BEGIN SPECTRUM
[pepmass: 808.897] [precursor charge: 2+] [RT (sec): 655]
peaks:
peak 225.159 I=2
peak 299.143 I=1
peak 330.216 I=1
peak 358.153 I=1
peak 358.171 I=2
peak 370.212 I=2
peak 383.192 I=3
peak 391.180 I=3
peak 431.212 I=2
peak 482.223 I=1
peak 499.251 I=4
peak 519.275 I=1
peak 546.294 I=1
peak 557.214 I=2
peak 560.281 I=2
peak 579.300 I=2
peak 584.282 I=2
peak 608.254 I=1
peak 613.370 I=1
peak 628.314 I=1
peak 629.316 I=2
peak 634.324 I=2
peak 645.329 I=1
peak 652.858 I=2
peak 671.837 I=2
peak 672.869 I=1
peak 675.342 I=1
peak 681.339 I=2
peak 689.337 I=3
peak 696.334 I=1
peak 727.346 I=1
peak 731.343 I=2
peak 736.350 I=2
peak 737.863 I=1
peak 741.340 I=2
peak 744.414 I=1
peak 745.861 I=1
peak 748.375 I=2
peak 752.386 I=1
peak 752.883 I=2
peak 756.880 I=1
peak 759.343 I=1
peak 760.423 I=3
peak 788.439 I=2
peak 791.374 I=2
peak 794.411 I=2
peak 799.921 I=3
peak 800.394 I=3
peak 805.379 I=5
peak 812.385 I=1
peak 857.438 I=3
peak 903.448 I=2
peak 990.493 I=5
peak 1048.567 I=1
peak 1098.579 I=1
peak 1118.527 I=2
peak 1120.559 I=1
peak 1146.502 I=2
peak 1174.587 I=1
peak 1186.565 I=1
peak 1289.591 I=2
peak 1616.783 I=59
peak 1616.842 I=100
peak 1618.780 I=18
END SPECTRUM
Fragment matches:
370.212 → b3
482.223 → b4-NH3
499.251 → b4
546.294 → y4
671.837 → y11-H2O++
675.342 → y5
696.334 → b6-H2O
736.350 → y12-NH3++
800.394 → prec-NH3++
903.448 → y7
990.493 → y8
1118.527 → y9
1616.783 → prec
Proposed sequence: (cam)-AQLEQSVEENKER (25%)

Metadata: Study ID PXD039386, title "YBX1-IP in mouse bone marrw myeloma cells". Taxon: Mus musculus. Sample details: material: bone marrow myeloma cells; treatment: immunoprecipitation with anti-YBX1 antibody; extract: YBX1 immunoprecipitate, in-gel trypsin digest. Cleavage enzyme: trypsin. Acquisition: CID on Q Exactive HF.